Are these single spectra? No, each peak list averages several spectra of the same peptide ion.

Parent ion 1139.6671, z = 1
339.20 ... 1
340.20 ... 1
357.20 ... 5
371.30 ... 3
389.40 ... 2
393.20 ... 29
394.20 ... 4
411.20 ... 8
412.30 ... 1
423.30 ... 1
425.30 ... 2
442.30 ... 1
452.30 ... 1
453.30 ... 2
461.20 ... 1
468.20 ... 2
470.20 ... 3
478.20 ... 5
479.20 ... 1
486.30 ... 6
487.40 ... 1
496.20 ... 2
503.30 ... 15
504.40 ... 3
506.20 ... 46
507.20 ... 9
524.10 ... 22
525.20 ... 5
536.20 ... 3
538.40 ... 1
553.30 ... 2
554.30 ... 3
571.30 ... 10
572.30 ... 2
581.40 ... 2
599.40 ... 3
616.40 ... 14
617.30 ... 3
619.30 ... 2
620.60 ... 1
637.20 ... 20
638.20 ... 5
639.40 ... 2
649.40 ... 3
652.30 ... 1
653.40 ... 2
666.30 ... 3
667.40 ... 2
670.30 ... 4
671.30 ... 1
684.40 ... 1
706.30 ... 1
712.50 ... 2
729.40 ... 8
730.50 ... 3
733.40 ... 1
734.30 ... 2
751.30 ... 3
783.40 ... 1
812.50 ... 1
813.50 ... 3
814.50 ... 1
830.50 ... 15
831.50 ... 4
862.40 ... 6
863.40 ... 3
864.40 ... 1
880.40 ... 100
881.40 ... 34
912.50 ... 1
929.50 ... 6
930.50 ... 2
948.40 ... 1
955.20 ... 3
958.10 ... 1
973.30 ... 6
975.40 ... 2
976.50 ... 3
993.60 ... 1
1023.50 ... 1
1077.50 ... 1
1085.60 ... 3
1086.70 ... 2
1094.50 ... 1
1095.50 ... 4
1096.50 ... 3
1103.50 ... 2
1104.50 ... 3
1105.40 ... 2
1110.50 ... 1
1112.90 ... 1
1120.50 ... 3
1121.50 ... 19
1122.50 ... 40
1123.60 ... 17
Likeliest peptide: Q(pyro)VVTLLNELK, near certain, 99%
Modified residues: cyclisation to pyroglutamate on Q1 | Molecular formula: C52H90N12O16 | Calculated monoisotopic mass: 1138.6598 Da | Intensity explained: 62%
Peaks accounted for:
ion	m/z
b(8)	880.40
b(5)-H2O	506.20
p-NH3	1122.50
b(8) iso1	881.40
b(4)-H2O	393.20
b(6)	637.20
y(7)	830.50
y(4)	503.30
y(5)	616.40
b(5)-H2O iso1	507.20
y(6)	729.40
b(4)	411.20
b(8)-H2O	862.40
b(6) iso1	638.20
y(7) iso1	831.50
b(4)-H2O iso1	394.20
b(8)-H2O iso1	863.40
y(5) iso1	617.30
y(4) iso1	504.40
y(6) iso1	730.50
b(4) iso1	412.30

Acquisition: Organism of origin: Rattus norvegicus. Fragmentation technique: CID. MS2 resolution: low (0.5 m/z tolerance).